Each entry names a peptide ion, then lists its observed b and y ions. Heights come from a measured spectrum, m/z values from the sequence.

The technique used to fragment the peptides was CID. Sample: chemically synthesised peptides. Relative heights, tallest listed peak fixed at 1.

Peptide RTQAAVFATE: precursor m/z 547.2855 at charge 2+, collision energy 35
mz=249.108, i=0.37, assignment=y2
mz=314.182, i=0.02, assignment=b6^2+
mz=320.145, i=0.15, assignment=y3
mz=386.215, i=0.04, assignment=b3
mz=387.716, i=0.04, assignment=b7^2+
mz=423.235, i=0.33, assignment=b8^2+
mz=457.252, i=0.09, assignment=b4
mz=467.214, i=0.70, assignment=y4
mz=473.759, i=0.89, assignment=b9^2+
mz=528.289, i=0.24, assignment=b5
mz=566.282, i=0.13, assignment=y5
mz=627.357, i=1.00, assignment=b6
mz=637.319, i=0.07, assignment=y6
mz=708.356, i=0.04, assignment=y7
mz=774.426, i=0.39, assignment=b7
mz=845.463, i=0.72, assignment=b8
mz=946.510, i=0.33, assignment=b9

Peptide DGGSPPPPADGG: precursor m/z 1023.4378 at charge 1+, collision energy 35
mz=513.230, i=0.14, assignment=y6
mz=608.267, i=0.01, assignment=b7
mz=610.283, i=0.12, assignment=y7
mz=707.336, i=1.00, assignment=y8
mz=776.357, i=0.05, assignment=b9
mz=794.368, i=0.02, assignment=y9
mz=891.384, i=0.07, assignment=b10
mz=948.406, i=0.03, assignment=b11

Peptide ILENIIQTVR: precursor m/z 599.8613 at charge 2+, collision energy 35
mz=175.119, i=0.07, assignment=y1
mz=227.175, i=0.12, assignment=b2
mz=274.187, i=0.08, assignment=y2
mz=356.218, i=0.06, assignment=b3
mz=375.235, i=0.30, assignment=y3
mz=470.261, i=0.12, assignment=b4
mz=486.777, i=0.13, assignment=y8^2+
mz=503.294, i=0.51, assignment=y4
mz=543.319, i=0.17, assignment=y9^2+
mz=583.345, i=0.47, assignment=b5
mz=616.378, i=1.00, assignment=y5
mz=696.429, i=0.17, assignment=b6
mz=729.462, i=0.14, assignment=y6
mz=824.488, i=0.12, assignment=b7
mz=843.505, i=0.28, assignment=y7
mz=925.535, i=0.05, assignment=b8
mz=972.547, i=0.44, assignment=y8
mz=1024.604, i=0.13, assignment=b9
mz=1085.631, i=0.01, assignment=y9

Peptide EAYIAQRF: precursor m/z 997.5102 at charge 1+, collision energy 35
mz=322.187, i=0.03, assignment=y2
mz=364.150, i=0.07, assignment=b3
mz=450.246, i=0.05, assignment=y3
mz=477.234, i=0.05, assignment=b4
mz=521.283, i=0.04, assignment=y4
mz=548.271, i=0.05, assignment=b5
mz=634.367, i=0.06, assignment=y5
mz=676.330, i=0.05, assignment=b6
mz=797.430, i=0.20, assignment=y6
mz=832.431, i=1.00, assignment=b7
mz=868.468, i=0.82, assignment=y7

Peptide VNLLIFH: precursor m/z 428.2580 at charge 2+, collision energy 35
mz=156.077, i=0.47, assignment=y1
mz=214.119, i=0.77, assignment=b2
mz=303.145, i=0.30, assignment=y2
mz=321.702, i=0.07, assignment=y5^2+
mz=327.203, i=0.50, assignment=b3
mz=378.724, i=0.07, assignment=y6^2+
mz=416.229, i=0.90, assignment=y3
mz=440.287, i=0.20, assignment=b4
mz=529.313, i=1.00, assignment=y4
mz=553.371, i=0.13, assignment=b5
mz=642.397, i=0.97, assignment=y5
mz=700.439, i=0.10, assignment=b6
mz=756.440, i=0.17, assignment=y6

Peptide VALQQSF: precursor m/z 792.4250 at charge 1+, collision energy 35
mz=253.118, i=0.04, assignment=y2
mz=284.197, i=0.07, assignment=b3
mz=381.177, i=0.28, assignment=y3
mz=412.255, i=0.34, assignment=b4
mz=509.235, i=0.22, assignment=y4
mz=540.314, i=0.92, assignment=b5
mz=622.320, i=0.52, assignment=y5
mz=627.346, i=1.00, assignment=b6
mz=693.357, i=0.34, assignment=y6

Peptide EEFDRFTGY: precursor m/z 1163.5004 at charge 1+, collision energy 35
mz=487.219, i=0.01, assignment=y4
mz=521.188, i=0.02, assignment=b4
mz=643.320, i=1.00, assignment=y5
mz=677.289, i=0.16, assignment=b5
mz=758.347, i=0.04, assignment=y6
mz=824.357, i=0.04, assignment=b6
mz=905.415, i=0.64, assignment=y7
mz=925.405, i=0.04, assignment=b7
mz=982.427, i=0.27, assignment=b8
mz=1034.458, i=0.43, assignment=y8

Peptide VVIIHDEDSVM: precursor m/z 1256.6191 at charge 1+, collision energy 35
mz=562.371, i=0.16, assignment=b5
mz=677.398, i=0.20, assignment=b6
mz=806.441, i=0.27, assignment=b7
mz=832.314, i=0.40, assignment=y7
mz=921.468, i=0.82, assignment=b8
mz=945.398, i=0.20, assignment=y8
mz=1008.500, i=0.47, assignment=b9
mz=1058.482, i=0.11, assignment=y9
mz=1107.568, i=1.00, assignment=b10

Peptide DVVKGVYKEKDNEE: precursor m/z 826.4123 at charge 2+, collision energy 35
mz=314.171, i=0.04, assignment=b3
mz=391.146, i=0.09, assignment=y3
mz=442.266, i=0.08, assignment=b4
mz=445.261, i=0.01, assignment=b8^2+
mz=499.287, i=0.08, assignment=b5
mz=506.173, i=0.04, assignment=y4
mz=527.738, i=0.02, assignment=y8^2+
mz=573.830, i=0.14, assignment=b10^2+
mz=577.272, i=0.02, assignment=y9^2+
mz=598.356, i=0.21, assignment=b6
mz=631.343, i=0.02, assignment=b11^2+
mz=634.268, i=0.30, assignment=y5
mz=669.830, i=0.68, assignment=y11^2+
mz=688.364, i=0.27, assignment=b12^2+
mz=719.365, i=0.70, assignment=y12^2+
mz=752.886, i=0.89, assignment=b13^2+
mz=761.419, i=0.27, assignment=b7
mz=763.310, i=0.25, assignment=y6
mz=768.899, i=0.26, assignment=y13^2+
mz=889.514, i=0.27, assignment=b8
mz=891.405, i=0.23, assignment=y7
mz=1018.557, i=0.17, assignment=b9
mz=1054.469, i=0.64, assignment=y8
mz=1146.652, i=0.17, assignment=b10
mz=1153.537, i=0.19, assignment=y9
mz=1210.559, i=1.00, assignment=y10
mz=1261.679, i=0.21, assignment=b11
mz=1338.654, i=0.17, assignment=y11
mz=1504.764, i=0.01, assignment=b13